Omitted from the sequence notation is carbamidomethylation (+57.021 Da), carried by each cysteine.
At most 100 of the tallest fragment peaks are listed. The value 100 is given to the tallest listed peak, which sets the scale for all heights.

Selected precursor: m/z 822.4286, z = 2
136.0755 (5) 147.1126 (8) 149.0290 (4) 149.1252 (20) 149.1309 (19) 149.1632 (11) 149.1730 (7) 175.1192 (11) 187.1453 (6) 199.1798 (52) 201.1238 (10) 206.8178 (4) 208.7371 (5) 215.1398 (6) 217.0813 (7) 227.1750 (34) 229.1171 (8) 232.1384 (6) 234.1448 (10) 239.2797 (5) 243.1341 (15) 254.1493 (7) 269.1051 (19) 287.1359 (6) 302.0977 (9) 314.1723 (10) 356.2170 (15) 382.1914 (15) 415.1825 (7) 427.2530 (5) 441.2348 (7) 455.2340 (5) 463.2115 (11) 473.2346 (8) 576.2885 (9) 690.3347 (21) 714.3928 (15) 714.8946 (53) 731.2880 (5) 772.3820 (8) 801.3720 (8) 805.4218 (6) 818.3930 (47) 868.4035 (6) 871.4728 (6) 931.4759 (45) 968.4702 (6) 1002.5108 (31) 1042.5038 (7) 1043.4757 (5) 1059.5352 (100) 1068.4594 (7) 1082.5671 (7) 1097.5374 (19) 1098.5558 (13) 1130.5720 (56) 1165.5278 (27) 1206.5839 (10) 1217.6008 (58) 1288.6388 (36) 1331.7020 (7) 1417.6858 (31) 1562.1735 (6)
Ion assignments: y1 +R = 175.1192 | y2 +G = 232.1384 | y4 +CA = 463.2115 | y5 +L = 576.2885 | y6 +N = 690.3347 | y7 +Q = 818.3930 | y8 +I = 931.4759 | y9 +A = 1002.5108 | y10 +G = 1059.5352 | y11 +A = 1130.5720 | y12 +S = 1217.6008 | y13 +A = 1288.6388 | y14 +E = 1417.6858 | b2 +IL = 227.1750 | b3 +E = 356.2170 | b4 +A = 427.2530 | y7-NH3 = 801.3720 | y10-NH3 = 1042.5038 | a2 = 199.1798 | int LE-CO = 215.1398 | int LE = 243.1341 | int ASAG = 287.1359 | int LEA = 314.1723
Interpretation: ILEASAGAIQNLCAGR
Match probability: 99%
Mods: only the fixed ones
Chemical formula: C68H118N22O23S
Error: -2.1 ppm
Explained intensity: 60%
Cleavages seen: 13 of 15
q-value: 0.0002
Precursor neutral mass: 1642.843 Da
Cleavage: one end was not made by the enzyme

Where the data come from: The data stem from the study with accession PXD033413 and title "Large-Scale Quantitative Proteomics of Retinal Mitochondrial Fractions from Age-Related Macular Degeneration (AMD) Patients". Sample source (organism): Homo sapiens. Sample details: material: retinal pigment epithelium, organelle-enriched fraction; clinical group: early AMD (Minnesota Grading System stage 2). Proteins were subjected to digestion with trypsin. Instrument of acquisition: Orbitrap Fusion Lumos.